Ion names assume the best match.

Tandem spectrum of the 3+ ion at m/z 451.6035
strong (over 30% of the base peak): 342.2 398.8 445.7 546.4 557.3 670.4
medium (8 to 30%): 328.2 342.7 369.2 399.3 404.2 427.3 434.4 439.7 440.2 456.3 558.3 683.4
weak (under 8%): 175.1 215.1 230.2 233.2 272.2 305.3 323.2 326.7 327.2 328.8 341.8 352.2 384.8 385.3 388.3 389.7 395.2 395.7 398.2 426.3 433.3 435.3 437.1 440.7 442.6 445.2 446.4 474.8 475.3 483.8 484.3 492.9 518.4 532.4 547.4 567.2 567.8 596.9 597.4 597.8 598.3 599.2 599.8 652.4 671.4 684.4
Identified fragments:
369.2	y3
456.3	y4
557.3	y5
670.4	y6
404.2	y7++
439.7	y8++
475.3	b2
546.4	b3
683.4	b4
342.2	b4++
398.8	b5++
492.9	b7++
652.4	y6-H2O
445.7	p-H2O+++
547.4	b3 iso1
558.3	y5 iso1
671.4	y6 iso1
684.4	b4 iso1
Assignment: (+304.21)-IGAHLTSPPR
Est. probability: 99%
Lower-ranked matches: none found
Molecular formula: C54[13C]7H102N16[15N]2O16
Monoisotopic mass: 1351.7897 Da
Bonds covered: 6 of 9
Source protein: Multi-component regulatory system-10, containing roadblock/LC7 domain (KY5_1429c, A0A291Q4M1)
Residues: 120-129
Species: Streptomyces formicae
Order not fixed by the main ion series: I1-G2, P8-R10

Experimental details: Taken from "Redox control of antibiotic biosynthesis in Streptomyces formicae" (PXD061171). The sample was sourced from Streptomyces formicae. The digest was prepared with trypsin. These are CID spectra acquired on Orbitrap Eclipse. Fragments were measured at unit resolution, so match them within 0.5 m/z.